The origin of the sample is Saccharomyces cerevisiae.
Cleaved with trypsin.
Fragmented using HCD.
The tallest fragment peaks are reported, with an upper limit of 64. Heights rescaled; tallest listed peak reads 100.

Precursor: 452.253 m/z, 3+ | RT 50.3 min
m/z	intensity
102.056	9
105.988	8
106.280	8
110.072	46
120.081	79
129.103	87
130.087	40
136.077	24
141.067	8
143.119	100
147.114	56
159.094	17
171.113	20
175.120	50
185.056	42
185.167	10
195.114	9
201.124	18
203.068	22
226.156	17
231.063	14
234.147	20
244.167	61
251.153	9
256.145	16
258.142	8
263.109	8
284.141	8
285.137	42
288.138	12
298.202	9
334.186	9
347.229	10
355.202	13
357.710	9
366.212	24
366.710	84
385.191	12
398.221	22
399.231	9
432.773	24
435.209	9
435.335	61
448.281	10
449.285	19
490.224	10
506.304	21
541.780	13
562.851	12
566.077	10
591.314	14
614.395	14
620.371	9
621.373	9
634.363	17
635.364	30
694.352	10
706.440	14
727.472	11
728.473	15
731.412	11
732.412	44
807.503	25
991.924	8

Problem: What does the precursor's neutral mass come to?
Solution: Evaluating 3 × (m/z − 1.00728) gives 1353.737 Da.

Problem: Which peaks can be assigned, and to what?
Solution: immonium E 102.06, immonium H 110.07, immonium F 120.08, y1-H2O 129.10, y1-NH3 130.09, y1 147.11, a2 203.07, y2-H2O 226.16, b2 231.06, y2 244.17, y4^2 251.15, y3-H2O 355.20, internal LFH 398.22, y7^2 432.77, y8^2 506.30, y9^2 562.85, y5 614.40, y10^2 620.37, y6 727.47

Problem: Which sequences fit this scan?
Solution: DDLFHILKEPK (confidence 99%)
Looks chimeric with: GLPWTISK (2+, m/z 451.26): b2 171.11, y2 234.15, y3 347.23, y4 448.28, y5 634.36, y6 731.41